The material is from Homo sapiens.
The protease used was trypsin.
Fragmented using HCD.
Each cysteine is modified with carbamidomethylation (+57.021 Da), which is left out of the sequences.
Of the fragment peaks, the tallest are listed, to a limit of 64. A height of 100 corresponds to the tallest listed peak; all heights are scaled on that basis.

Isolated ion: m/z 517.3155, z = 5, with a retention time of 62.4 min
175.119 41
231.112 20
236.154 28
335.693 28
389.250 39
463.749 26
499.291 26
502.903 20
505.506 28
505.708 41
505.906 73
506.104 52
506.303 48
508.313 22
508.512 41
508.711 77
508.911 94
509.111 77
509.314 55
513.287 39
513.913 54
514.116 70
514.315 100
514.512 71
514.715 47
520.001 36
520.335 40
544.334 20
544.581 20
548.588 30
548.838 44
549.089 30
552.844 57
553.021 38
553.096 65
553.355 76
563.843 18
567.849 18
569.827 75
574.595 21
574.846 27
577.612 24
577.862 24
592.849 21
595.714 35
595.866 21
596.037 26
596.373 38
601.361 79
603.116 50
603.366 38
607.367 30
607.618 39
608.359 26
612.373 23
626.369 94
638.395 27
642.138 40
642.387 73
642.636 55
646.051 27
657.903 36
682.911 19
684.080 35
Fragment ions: y1 at 175.119, a2 at 231.112, b5^2 at 335.693, y3 at 389.250, b7^2 at 463.749, b8^2 at 513.287, prec-NH3^5 at 513.913, prec-NH3^5+i at 514.116, prec-NH3^5+2i at 514.315, prec-NH3^5+3i at 514.512, y12^3 at 520.001, y12^3+i at 520.335, y13^3 at 553.021, y13^3+i at 553.355, b9^2 at 569.827, y14^3 at 595.714, y9-NH3^2 at 601.361, b10^2 at 626.369, y15^3 at 638.395, y10-NH3^2 at 657.903, b11^2 at 682.911
Putative peptide: [Gln->pyro-Glu]-QFVRRQQVLLLYRRILQTIR, 90%
Modifications: cyclisation to pyroglutamate on the N-terminus
Elemental formula: C118H200N38O27
Calculated mass: 2581.5445 Da
Intensity explained: 38%
Bond coverage: 9 of 19
Taxon: Homo sapiens
Measured neutral mass: 2581.541 Da